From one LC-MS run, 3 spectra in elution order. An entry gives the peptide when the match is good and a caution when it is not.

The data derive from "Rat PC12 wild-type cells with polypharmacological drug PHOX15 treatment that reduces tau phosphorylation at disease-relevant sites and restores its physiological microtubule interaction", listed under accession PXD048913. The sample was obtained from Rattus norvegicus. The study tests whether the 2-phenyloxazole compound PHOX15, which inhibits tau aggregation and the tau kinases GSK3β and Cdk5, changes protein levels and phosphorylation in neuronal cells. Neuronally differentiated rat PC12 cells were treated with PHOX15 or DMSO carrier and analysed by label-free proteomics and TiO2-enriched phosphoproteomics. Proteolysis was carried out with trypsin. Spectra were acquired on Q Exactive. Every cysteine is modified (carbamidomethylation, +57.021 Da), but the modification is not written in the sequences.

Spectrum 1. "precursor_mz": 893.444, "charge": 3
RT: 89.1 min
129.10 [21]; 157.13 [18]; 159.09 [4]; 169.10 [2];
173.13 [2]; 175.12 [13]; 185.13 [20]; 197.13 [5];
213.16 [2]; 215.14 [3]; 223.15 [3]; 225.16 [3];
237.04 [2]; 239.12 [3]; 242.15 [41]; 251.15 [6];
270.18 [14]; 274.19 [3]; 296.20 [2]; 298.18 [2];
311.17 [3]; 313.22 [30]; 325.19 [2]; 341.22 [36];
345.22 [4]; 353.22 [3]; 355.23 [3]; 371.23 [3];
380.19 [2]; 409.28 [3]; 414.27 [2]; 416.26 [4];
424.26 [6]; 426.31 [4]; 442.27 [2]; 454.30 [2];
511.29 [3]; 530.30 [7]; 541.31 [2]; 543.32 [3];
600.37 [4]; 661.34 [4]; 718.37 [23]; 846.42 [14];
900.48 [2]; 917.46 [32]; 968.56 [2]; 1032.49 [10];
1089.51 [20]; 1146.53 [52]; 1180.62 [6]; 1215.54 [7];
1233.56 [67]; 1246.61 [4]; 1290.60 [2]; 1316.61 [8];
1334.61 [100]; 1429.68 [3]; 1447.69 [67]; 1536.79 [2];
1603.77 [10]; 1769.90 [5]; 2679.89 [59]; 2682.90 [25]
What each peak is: none made
Rank 1: no confident match

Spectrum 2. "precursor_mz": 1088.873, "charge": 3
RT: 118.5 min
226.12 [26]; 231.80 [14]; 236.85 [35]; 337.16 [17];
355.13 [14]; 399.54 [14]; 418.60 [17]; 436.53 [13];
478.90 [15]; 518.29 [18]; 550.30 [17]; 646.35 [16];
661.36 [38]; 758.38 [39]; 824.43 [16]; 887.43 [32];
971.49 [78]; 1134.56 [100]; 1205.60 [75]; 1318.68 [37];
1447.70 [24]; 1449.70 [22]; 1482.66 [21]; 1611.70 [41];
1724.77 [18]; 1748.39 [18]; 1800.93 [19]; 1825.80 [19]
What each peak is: none made
Rank 1: unidentified

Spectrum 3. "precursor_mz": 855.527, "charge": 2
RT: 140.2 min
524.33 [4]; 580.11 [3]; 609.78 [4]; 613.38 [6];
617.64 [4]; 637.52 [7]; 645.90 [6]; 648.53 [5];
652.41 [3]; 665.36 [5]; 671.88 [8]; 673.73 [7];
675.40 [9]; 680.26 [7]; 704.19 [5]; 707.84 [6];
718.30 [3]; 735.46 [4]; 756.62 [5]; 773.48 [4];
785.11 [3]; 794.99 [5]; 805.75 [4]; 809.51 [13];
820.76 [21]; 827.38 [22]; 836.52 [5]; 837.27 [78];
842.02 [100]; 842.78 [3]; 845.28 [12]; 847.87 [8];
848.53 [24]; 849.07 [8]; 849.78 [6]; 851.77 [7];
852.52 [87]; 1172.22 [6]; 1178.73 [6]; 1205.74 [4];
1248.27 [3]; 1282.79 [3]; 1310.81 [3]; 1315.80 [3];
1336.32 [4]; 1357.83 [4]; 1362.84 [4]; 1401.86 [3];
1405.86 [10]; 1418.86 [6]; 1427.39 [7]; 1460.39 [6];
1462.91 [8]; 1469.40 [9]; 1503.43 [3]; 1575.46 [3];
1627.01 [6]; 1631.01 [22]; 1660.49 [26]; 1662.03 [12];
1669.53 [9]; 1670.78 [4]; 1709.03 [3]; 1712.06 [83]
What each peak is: none made
Rank 1: none found